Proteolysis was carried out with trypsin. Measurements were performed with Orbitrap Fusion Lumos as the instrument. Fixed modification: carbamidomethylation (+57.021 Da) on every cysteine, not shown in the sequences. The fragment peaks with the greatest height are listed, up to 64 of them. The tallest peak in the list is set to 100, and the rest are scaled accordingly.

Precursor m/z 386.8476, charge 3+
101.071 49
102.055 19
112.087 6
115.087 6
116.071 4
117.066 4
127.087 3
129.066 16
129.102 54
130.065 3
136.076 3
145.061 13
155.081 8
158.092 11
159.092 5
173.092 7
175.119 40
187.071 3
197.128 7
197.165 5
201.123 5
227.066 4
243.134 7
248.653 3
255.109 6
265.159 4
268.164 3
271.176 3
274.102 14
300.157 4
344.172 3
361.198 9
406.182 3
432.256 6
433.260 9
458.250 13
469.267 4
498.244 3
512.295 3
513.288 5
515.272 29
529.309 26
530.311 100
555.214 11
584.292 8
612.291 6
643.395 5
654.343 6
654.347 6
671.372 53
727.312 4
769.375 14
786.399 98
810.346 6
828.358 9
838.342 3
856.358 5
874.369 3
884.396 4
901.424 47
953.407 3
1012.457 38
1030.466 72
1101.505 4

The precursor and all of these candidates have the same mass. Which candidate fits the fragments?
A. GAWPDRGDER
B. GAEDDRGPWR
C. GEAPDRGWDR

Choose B, GAEDDRGPWR.

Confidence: 0.99
Assignments:
y6: 786.399
y8: 1030.466
y5: 671.372
a2: 101.071
y7: 901.424
y1: 175.119
y8-H2O: 1012.457
y4: 515.272
imm E: 102.055
b2: 129.066
y6-NH3: 769.375
y3: 458.250
y1-NH3: 158.092
y2: 361.198
internal-GP: 155.081
y5-NH3: 654.347
imm R-NH3: 112.087
imm W: 159.092
y7-NH3: 884.396
y9: 1101.505
y4-NH3: 498.244
y2-NH3: 344.172
internal-GP-CO: 127.087